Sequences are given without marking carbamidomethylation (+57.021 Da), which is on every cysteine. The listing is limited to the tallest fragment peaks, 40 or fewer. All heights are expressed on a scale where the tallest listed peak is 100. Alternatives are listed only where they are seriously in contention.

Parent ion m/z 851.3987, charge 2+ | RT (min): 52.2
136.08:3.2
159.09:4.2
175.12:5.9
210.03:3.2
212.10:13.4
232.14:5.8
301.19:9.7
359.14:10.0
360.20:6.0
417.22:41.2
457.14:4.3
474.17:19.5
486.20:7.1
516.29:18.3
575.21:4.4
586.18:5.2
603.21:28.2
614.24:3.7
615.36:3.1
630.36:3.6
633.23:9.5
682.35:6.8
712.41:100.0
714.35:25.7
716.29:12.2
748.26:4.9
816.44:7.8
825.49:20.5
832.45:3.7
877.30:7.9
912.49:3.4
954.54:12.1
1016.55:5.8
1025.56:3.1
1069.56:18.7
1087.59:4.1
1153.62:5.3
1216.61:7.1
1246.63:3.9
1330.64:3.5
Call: [Gln->pyro-Glu]-QYPNM[Oxidation]DELPVVGGAGR
ID confidence: firm
Molecular formula: C73H112N20O25S; Share of listed intensity explained: 84%; Cleavages seen: 13 of 15; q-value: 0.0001; From protein: Sll1785 protein (sll1785, P73600); Position in protein: 112-127; Residues whose order the peaks leave open: Q1-Y2, G13-A14
Interpreted peaks:
y1 175.12
y2 232.14
y4 360.20
y5 417.22
y6 516.29
y7 615.36
y8 712.41
y9 825.49
y10 954.54
y11 1069.56
y12 1216.61
y13 1330.64
y14 2+ 714.35
b4 486.20
b5 633.23
b6 748.26
b7 877.30
y14-CH4SO 2+ 682.35
internal PN 212.10
internal PNM[Oxidation] 359.14
internal PNM[Oxidation]D 474.17
internal PNM[Oxidation]DE 603.21
internal PNM[Oxidation]DEL 716.29
Imm-Y 136.08

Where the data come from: The sample is from Synechocystis sp. PCC 6803 substr. GT-I. Experimental condition: strain: PCC 6803 substrain GT-I; material: cells; medium: BG-11; setting: turbidostat photobioreactor, artificial day-night light regime, 7% CO2. Digested with trypsin. How were the spectra acquired? On Q Exactive HF, using HCD.